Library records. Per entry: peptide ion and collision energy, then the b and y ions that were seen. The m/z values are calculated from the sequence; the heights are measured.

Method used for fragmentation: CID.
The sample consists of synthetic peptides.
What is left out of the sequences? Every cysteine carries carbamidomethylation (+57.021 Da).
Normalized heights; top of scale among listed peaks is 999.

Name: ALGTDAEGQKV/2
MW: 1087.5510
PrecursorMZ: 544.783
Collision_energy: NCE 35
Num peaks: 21
185.1284 190 b2
242.1499 50 b3
246.1812 210 y2
343.1976 70 b4
374.2398 20 y3
424.2114 30 y8^2
431.2613 210 y4
452.7222 250 y9^2
458.2245 90 b5
486.2433 190 b10^2
509.2642 160 y10^2
529.2617 70 b6
560.3038 110 y5
631.3409 170 y6
658.3043 170 b7
715.3257 20 b8
746.3679 230 y7
843.3843 340 b9
847.4156 110 y8
904.4371 999 y9
971.4792 50 b10

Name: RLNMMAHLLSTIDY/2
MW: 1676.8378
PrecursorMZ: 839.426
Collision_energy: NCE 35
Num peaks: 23
297.1081 10 y2
427.7098 140 b7^2
484.2519 260 b8^2
511.2399 10 y4
515.2759 10 b4
540.7939 280 b9^2
584.3099 60 b10^2
598.2719 30 y5
634.8337 30 b11^2
646.3163 50 b5
647.8121 20 y11^2
691.3758 60 b12^2
711.3560 50 y6
717.3535 150 b6
748.8892 999 b13^2
824.4400 10 y7
854.4124 190 b7
961.4989 50 y8
967.4965 160 b8
1032.5360 20 y9
1080.5804 220 b9
1167.6125 50 b10
1268.6602 20 b11

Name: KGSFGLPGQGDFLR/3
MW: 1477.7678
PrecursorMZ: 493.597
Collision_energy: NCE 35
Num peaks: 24
288.2030 30 y2
295.6685 10 b6^2
304.1635 20 y5^2
344.1949 40 b7^2
368.1928 90 y6^2
372.7056 50 b8^2
420.2242 20 b4
435.2714 60 y3
436.7349 749 b9^2
445.2299 999 y8^2
465.2456 110 b10^2
477.2456 30 b5
522.7591 50 b11^2
550.2984 80 y4
590.3297 759 b6
596.2933 30 b12^2
607.3198 519 y5
652.8353 20 b13^2
675.8437 10 y13^2
735.3784 40 y6
744.4039 70 b8
792.3999 30 y7
872.4625 20 b9
889.4526 10 y8

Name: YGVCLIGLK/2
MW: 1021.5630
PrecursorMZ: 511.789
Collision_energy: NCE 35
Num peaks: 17
147.1128 30 y1
221.0921 280 b2
260.1969 70 y2
317.2183 430 y3
320.1605 140 b3
352.2122 30 y6^2
401.7464 310 y7^2
430.3024 230 y4
480.1911 150 b4
543.3865 250 y5
593.2752 120 b5
703.4171 999 y6
706.3593 210 b6
763.3807 70 b7
802.4855 320 y7
859.5070 390 y8
876.4648 170 b8

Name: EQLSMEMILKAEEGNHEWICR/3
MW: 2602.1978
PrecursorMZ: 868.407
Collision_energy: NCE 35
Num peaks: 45
258.1085 10 b2
335.1496 30 y2
371.1925 20 b3
448.2337 40 y3
450.7109 60 y6^2
458.2245 20 b4
507.7323 20 y7^2
536.2431 100 y8^2
589.2650 20 b5
600.7643 80 y9^2
634.3130 170 y4
665.2856 50 y10^2
700.8042 270 y11^2
702.3491 40 b12^2
718.3076 40 b6
763.3556 150 y5
764.8517 230 y12^2
766.8704 70 b13^2
795.3811 50 b14^2
821.3937 310 y13^2
849.3481 90 b7
852.4026 40 b15^2
877.9358 170 y14^2
900.4145 60 y6
920.9320 40 b16^2
943.4560 529 y15^2
962.4322 60 b8
985.4533 80 b17^2
1007.9773 689 y16^2
1014.4574 40 y7
1071.4789 80 y8
1073.4976 549 y17^2
1075.5162 30 b9
1078.4930 40 b18^2
1117.0135 999 y18^2
1135.0350 40 b19^2
1173.5555 819 y19^2
1200.5215 60 y9
1215.0503 30 b20^2
1274.6483 10 b11
1329.5641 10 y10
1400.6012 40 y11
1403.6909 20 b12
1532.7335 10 b13
1589.7550 30 b14

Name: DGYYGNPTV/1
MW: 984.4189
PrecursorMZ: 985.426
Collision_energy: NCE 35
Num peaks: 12
316.1867 177 y3
336.1190 81 b3
430.2296 97 y4
487.2511 113 y5
499.1823 48 b4
556.2038 16 b5
650.3144 370 y6
670.2467 999 b6
767.2995 145 b7
813.3777 145 y7
868.3472 467 b8
870.3992 48 y8

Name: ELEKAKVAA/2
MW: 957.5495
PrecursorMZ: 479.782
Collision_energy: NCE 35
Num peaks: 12
161.0921 182 y2
243.1339 91 b2
350.2054 182 b6^2
388.2554 182 y4
399.7396 91 b7^2
415.2607 272 y8^2
435.2582 999 b8^2
459.2926 272 y5
587.3875 182 y6
699.4036 91 b6
716.4301 363 y7
798.4720 182 b7

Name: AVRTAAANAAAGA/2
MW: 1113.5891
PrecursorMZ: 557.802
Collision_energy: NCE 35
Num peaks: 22
218.1135 40 y3
289.1506 20 y4
327.2139 20 b3
360.1878 20 y5
413.7301 70 b9^2
428.2616 30 b4
449.2487 190 b10^2
474.2307 40 y6
484.7672 240 b11^2
499.2987 140 b5
513.2780 999 b12^2
522.2833 30 y12^2
545.2678 30 y7
570.3358 40 b6
616.3049 30 y8
641.3729 60 b7
687.3420 20 y9
755.4158 60 b8
788.3897 10 y10
826.4530 80 b9
897.4901 190 b10
968.5272 10 b11

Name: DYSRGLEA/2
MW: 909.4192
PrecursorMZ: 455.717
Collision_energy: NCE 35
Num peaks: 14
219.0975 90 y2
279.0975 200 b2
332.1816 20 y3
346.6718 40 b6^2
366.1296 10 b3
389.2031 50 y4
398.2034 30 y7^2
411.1931 999 b7^2
522.2307 50 b4
545.3042 30 y5
579.2521 10 b5
632.3362 460 y6
692.3362 320 b6
821.3788 150 b7